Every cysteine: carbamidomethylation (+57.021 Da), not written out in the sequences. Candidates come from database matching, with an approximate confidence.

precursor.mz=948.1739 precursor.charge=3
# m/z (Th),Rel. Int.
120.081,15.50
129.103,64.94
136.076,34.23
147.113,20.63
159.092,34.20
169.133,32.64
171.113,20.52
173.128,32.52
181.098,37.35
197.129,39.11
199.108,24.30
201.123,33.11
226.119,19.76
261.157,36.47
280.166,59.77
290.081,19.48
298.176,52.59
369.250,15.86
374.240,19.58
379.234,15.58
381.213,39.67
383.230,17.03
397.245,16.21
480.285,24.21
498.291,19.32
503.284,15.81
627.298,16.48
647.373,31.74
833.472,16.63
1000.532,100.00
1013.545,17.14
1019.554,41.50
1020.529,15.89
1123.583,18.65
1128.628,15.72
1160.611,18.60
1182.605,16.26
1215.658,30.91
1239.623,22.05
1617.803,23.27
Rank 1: VPTVTVSITDLVCELSKPATVEEINK
Match confidence: very high
Chemical formula: C124H212N30O43S
Calculated mass: 2841.5045 Da
Precursor error: -1.6 ppm
Matched intensity: 72%
Observed mass: 2841.500 Da
Residues the ladder does not order: V1-P2, S7-D10, L11-V12, C13-L15, P18-E22
Fragment annotation:
ion	m/z
y1	147.11
y2	261.16
y3	374.24
y4	503.28
y9	1000.53
y10	1128.63
y11	1215.66
y14	1617.80
y20^2	1123.58
b2	197.13
b3	298.18
b4	397.25
b5	498.29
b10	1013.55
y1-18	129.10
b3-18	280.17
b4-18	379.23
b5-18	480.29
a2	169.13
a4	369.25
int(PT-28)	171.11
int(TV-28)	173.13
int(PT-18)	181.10
int(PT)	199.11
int(TV)	201.12
int(CE)	290.08
int(PATVEE)	627.30
Probable co-eluting peptide: SNWTTTDNVVLVSGEGYADSVSASALAK (3+, m/z 948.13): y7 647.37, y9 833.47, y12 1182.61, y13 1239.62

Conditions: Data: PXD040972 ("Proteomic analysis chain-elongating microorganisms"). Sample details: organism: Clostridium kluyveri-dominated enrichment culture; material: cell pellet; medium: mineral medium. Digestion was done with trypsin. The peptide ions were fragmented by HCD; the mass spectrometer was Q Exactive.